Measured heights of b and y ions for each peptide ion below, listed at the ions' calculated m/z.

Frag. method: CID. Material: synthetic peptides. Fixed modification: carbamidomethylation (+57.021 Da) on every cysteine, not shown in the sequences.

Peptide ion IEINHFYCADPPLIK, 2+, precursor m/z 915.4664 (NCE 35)
260.197:1 (y(2)); 356.218:1 (b(3)); 373.281:1 (y(3)); 377.229:1 (y(7)^2); 457.244:1 (y(8)^2); 459.229:1 (b(7)^2);
470.261:3 (b(4)); 470.334:3 (y(4)); 539.245:1 (b(8)^2); 567.386:70 (y(5)); 607.320:2 (b(5)); 612.310:1 (y(10)^2);
680.803:1 (b(11)^2); 680.840:1 (y(11)^2); 682.413:3 (y(6)); 729.330:2 (b(12)^2); 737.861:1 (y(12)^2); 753.451:1 (y(7));
754.388:5 (b(6)); 785.872:3 (b(13)^2); 794.403:3 (y(13)^2); 842.414:4 (b(14)^2); 858.924:1 (y(14)^2); 917.452:1 (b(7));
1076.544:4 (y(9)); 1077.482:3 (b(8)); 1148.519:2 (b(9)); 1223.613:3 (y(10)); 1263.546:100 (b(10)); 1360.599:2 (b(11));
1360.672:2 (y(11)); 1457.652:1 (b(12)); 1474.715:1 (y(12)); 1570.736:1 (b(13)); 1587.799:1 (y(13)); 1683.820:1 (b(14))

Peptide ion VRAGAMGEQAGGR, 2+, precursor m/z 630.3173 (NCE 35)
175.119:1 (y(1)); 232.140:1 (y(2)); 256.177:14 (b(2)); 289.162:5 (y(3)); 309.154:1 (y(6)^2); 322.171:1 (b(7)^2);
327.214:2 (b(3)); 337.664:1 (y(7)^2); 360.199:10 (y(4)); 384.235:3 (b(4)); 386.692:3 (b(8)^2); 403.185:1 (y(8)^2);
450.721:3 (b(9)^2); 455.272:8 (b(5)); 467.214:2 (y(10)^2); 486.240:3 (b(10)^2); 488.258:48 (y(5)); 502.733:3 (y(11)^2);
543.261:3 (b(12)^2); 580.783:15 (y(12)^2); 586.313:20 (b(6)); 617.300:7 (y(6)); 643.334:12 (b(7)); 674.322:43 (y(7));
772.377:65 (b(8)); 805.362:34 (y(8)); 876.399:13 (y(9)); 900.436:22 (b(9)); 933.421:34 (y(10)); 971.473:24 (b(10));
1004.458:100 (y(11)); 1028.494:9 (b(11)); 1085.516:22 (b(12)); 1160.559:1 (y(12))

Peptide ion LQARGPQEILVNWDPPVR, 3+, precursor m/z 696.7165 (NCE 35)
234.650:2 (y(4)^2); 235.148:2 (b(4)^2); 242.150:1 (b(2)); 274.187:1 (y(2)); 292.164:1 (y(5)^2); 312.185:1 (b(6)^2);
313.187:1 (b(3)); 371.240:3 (y(3)); 376.214:1 (b(7)^2); 385.203:1 (y(6)^2); 440.735:6 (b(8)^2); 442.225:3 (y(7)^2);
468.293:89 (y(4)); 469.288:22 (b(4)); 491.759:4 (y(8)^2); 497.277:14 (b(9)^2); 526.310:1 (b(5)); 548.301:3 (y(9)^2);
553.819:32 (b(10)^2); 583.320:27 (y(5)); 603.354:35 (b(11)^2); 623.362:1 (b(6)); 660.375:33 (b(12)^2); 669.364:1 (y(11)^2);
733.394:1 (y(12)^2); 751.421:1 (b(7)); 753.415:46 (b(13)^2); 769.399:22 (y(6)); 781.920:1 (y(13)^2); 810.928:100 (b(14)^2);
859.455:4 (b(15)^2); 880.464:3 (b(8)); 883.442:33 (y(7)); 888.481:1 (y(15)^2); 907.981:1 (b(16)^2); 924.000:3 (y(16)^2);
957.515:23 (b(17)^2); 982.510:15 (y(8)); 988.029:1 (y(17)^2); 993.548:6 (b(9)); 1095.595:3 (y(9)); 1106.632:5 (b(10));
1205.700:5 (b(11)); 1208.679:1 (y(10)); 1319.743:1 (b(12)); 1337.721:1 (y(11)); 1505.822:1 (b(13)); 1620.849:1 (b(14))

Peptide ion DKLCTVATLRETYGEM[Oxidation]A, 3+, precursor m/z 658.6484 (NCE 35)
237.090:10 (y(2)); 244.129:2 (b(2)); 259.126:1 (b(4)^2); 357.213:1 (b(3)); 359.184:1 (b(6)^2); 366.133:1 (y(3));
394.702:1 (b(7)^2); 423.154:11 (y(4)); 445.226:2 (b(8)^2); 517.244:1 (b(4)); 543.250:2 (y(9)^2); 579.819:18 (b(10)^2);
586.218:15 (y(5)); 593.774:5 (y(10)^2); 618.292:3 (b(5)); 629.293:50 (y(11)^2); 644.340:9 (b(11)^2); 687.265:4 (y(6));
694.864:56 (b(12)^2); 717.360:2 (b(6)); 729.351:2 (y(13)^2); 776.395:88 (b(13)^2); 788.397:3 (b(7)); 804.906:13 (b(14)^2);
809.366:3 (y(14)^2); 816.308:4 (y(7)); 865.908:2 (y(15)^2); 869.427:100 (b(15)^2); 889.445:2 (b(8)); 942.945:16 (b(16)^2);
972.409:2 (y(8)); 1002.529:2 (b(9)); 1085.493:1 (y(9)); 1158.630:1 (b(10)); 1186.541:1 (y(10)); 1257.578:1 (y(11));
1287.673:1 (b(11))

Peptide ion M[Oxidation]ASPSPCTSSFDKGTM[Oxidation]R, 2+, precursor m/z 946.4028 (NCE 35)
306.112:3 (b(3)); 322.154:2 (y(2)); 403.165:1 (b(4)); 423.202:4 (y(3)); 480.223:14 (y(4)); 490.197:5 (b(5));
573.266:3 (y(10)^2); 587.249:3 (b(6)); 608.318:60 (y(5)); 653.282:1 (y(11)^2); 701.808:53 (y(12)^2); 706.795:1 (b(13)^2);
723.345:9 (y(6)); 745.324:3 (y(13)^2); 747.280:2 (b(7)); 793.851:100 (y(14)^2); 837.367:57 (y(15)^2); 848.328:4 (b(8));
870.414:8 (y(7)); 935.360:2 (b(9)); 957.446:8 (y(8)); 1022.392:2 (b(10)); 1044.478:14 (y(9)); 1145.526:8 (y(10));
1169.460:4 (b(11)); 1284.487:42 (b(12)); 1305.556:3 (y(11)); 1402.609:52 (y(12)); 1412.582:10 (b(13)); 1469.604:2 (b(14));
1489.641:8 (y(13)); 1570.651:2 (b(15)); 1586.694:27 (y(14)); 1673.726:3 (y(15)); 1717.687:5 (b(16))